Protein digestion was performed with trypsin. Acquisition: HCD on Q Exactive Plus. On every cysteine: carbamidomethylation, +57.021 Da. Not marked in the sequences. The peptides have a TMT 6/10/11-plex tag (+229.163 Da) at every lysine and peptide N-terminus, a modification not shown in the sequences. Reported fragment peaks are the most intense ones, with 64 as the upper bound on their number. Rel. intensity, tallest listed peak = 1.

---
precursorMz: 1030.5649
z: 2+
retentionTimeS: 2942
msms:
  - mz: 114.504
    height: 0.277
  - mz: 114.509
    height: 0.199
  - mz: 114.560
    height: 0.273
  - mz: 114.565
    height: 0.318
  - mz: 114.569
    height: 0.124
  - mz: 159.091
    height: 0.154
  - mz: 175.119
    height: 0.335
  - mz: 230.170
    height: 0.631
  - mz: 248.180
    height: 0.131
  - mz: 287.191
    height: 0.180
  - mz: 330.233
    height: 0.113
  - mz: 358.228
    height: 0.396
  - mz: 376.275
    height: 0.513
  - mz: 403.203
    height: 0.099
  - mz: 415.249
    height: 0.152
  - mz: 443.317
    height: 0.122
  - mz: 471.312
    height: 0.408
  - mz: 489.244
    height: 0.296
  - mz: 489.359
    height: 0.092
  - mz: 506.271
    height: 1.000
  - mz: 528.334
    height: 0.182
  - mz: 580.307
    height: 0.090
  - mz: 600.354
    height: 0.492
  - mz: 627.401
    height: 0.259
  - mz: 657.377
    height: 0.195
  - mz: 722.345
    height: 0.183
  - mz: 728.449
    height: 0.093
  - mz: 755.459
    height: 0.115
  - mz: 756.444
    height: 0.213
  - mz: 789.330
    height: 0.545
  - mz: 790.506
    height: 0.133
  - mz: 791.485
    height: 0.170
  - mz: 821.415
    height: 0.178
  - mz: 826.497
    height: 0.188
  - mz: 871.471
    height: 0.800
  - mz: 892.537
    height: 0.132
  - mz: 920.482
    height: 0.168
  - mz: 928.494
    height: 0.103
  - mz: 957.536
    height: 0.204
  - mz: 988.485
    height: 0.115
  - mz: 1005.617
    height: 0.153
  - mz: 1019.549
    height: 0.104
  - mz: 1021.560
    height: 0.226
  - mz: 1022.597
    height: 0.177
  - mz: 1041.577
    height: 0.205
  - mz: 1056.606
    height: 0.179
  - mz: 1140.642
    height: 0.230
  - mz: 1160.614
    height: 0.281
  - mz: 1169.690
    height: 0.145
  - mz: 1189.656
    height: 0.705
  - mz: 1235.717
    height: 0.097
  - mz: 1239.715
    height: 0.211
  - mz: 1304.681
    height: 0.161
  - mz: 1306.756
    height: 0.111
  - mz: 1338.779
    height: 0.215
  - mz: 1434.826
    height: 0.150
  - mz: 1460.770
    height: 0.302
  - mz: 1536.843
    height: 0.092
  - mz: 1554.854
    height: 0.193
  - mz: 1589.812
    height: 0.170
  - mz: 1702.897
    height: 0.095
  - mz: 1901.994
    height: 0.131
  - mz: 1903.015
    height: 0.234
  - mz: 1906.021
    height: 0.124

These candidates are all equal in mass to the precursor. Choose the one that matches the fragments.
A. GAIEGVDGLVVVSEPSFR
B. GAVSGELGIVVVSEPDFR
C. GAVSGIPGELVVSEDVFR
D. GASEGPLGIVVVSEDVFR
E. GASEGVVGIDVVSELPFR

Choice A, GAIEGVDGLVVVSEPSFR. Matched ions (b and y): 24 for A, 5 for B, 4 for C, 4 for D and 4 for E.

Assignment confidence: almost certain
Peak annotations: y1 (175.12) | y4 (506.27) | y6 (722.35) | y7 (821.42) | y8 (920.48) | y9 (1019.55) | y11 (1189.66) | y12 (1304.68) | y14 (1460.77) | y15 (1589.81) | y16 (1702.90) | b1 (287.19) | b2 (358.23) | b3 (471.31) | b4 (600.35) | b5 (657.38) | b6 (756.44) | b7 (871.47) | b8 (928.49) | b9 (1041.58) | b10 (1140.64) | b11 (1239.72) | b12 (1338.78) | b14 (1554.85) | y4-NH3 (489.24) | b14-H2O (1536.84) | a2 (330.23) | a3 (443.32) | a6 (728.45) | p-H2O++ (1021.56) | tag ion (230.17)
Probable second peptide in the scan: GQLVQAMVLTGSGTIK [z=2] - y1 (376.28) | b2 (415.25) | y2 (489.36) | b3 (528.33) | b4 (627.40) | b5 (755.46) | y6 (791.49) | b6 (826.50) | b7 (957.54) | y8 (1005.62) | b8 (1056.61) | b9 (1169.69) | y10 (1235.72) | y11 (1306.76)